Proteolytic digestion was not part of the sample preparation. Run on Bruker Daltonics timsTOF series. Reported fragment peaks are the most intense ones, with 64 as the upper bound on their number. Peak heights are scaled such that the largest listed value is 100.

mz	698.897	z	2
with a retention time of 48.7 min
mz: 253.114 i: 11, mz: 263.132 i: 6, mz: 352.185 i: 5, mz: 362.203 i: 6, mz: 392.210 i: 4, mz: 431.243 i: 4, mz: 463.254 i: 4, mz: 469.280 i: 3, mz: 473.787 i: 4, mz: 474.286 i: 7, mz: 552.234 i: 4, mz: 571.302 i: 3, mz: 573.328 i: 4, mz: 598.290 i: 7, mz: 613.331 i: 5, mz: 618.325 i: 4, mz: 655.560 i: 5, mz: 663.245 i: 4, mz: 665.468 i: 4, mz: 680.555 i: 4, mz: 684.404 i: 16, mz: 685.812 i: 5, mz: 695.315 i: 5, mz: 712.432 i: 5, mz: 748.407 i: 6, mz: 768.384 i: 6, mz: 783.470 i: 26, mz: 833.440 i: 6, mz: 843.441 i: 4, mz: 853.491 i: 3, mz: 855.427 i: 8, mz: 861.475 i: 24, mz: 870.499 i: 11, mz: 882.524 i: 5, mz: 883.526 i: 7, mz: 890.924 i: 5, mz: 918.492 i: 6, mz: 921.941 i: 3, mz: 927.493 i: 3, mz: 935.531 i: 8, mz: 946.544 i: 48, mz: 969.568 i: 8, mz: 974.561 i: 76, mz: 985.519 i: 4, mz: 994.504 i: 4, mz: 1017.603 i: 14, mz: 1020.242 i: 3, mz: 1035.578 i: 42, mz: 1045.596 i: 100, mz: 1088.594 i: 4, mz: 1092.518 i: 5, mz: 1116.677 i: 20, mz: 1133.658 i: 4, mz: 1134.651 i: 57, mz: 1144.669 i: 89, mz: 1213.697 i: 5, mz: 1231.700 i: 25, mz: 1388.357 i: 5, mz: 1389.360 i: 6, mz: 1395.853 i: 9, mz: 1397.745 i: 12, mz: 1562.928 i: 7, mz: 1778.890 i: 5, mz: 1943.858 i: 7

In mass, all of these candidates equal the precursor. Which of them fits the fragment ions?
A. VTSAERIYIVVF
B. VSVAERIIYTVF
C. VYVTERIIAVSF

Option C: VYVTERIIAVSF.

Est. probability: 0.99
Fragment annotation:
253.114	y2
352.185	y3
1035.578	y9
1134.651	y10
263.132	b2
362.203	b3
463.254	b4
748.407	b6
861.475	b7
431.243	b7^2
974.561	b8
1045.596	b9
1144.669	b10
1231.700	b11
1213.697	b11-18
1017.603	a9
1116.677	a10